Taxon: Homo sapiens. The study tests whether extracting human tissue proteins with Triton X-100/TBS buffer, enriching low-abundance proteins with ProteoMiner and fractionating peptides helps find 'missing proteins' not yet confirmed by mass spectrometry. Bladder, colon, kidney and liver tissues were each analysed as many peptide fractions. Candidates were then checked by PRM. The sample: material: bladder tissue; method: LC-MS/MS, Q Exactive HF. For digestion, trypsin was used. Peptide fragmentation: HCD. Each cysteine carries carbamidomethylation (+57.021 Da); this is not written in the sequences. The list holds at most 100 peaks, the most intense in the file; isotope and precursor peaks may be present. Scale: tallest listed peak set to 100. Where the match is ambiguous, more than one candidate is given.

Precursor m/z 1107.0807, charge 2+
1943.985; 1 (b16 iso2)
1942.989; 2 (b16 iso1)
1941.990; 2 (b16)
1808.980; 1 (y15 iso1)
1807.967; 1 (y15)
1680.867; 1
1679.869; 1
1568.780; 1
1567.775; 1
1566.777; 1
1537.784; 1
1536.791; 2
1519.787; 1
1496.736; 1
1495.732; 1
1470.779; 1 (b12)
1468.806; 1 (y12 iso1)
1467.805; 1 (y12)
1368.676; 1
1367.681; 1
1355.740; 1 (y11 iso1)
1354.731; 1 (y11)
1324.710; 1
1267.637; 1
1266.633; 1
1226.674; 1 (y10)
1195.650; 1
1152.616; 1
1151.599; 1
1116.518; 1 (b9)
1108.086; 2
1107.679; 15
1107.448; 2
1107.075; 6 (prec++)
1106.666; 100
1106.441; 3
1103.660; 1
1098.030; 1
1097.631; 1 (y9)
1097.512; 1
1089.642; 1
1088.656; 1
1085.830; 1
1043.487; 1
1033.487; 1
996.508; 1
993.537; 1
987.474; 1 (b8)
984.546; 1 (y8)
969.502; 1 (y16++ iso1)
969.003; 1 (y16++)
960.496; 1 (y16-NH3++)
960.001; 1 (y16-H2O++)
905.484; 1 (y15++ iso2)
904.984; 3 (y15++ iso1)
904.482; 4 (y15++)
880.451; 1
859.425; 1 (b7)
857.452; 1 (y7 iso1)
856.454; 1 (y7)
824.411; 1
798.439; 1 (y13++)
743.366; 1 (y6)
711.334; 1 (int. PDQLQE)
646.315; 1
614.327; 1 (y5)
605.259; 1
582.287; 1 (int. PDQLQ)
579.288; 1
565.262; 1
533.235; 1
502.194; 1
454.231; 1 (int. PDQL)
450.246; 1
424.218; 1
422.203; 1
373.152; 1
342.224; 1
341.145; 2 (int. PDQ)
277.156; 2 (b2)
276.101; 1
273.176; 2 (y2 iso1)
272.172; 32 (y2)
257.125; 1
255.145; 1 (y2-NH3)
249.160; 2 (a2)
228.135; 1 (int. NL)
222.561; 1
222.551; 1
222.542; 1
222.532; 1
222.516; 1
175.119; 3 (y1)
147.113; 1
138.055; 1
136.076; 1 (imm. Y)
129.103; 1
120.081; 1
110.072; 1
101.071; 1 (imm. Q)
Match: LYEPDQLQELKIENLDPR
ID confidence: very high
Other possibilities: none found
Formula: C98H157N25O33
Precursor mass error: +4.2 ppm
Measured neutral mass: 2212.147 Da
Stretches of unproven order: L1-Y2, P4-D5, N14-D16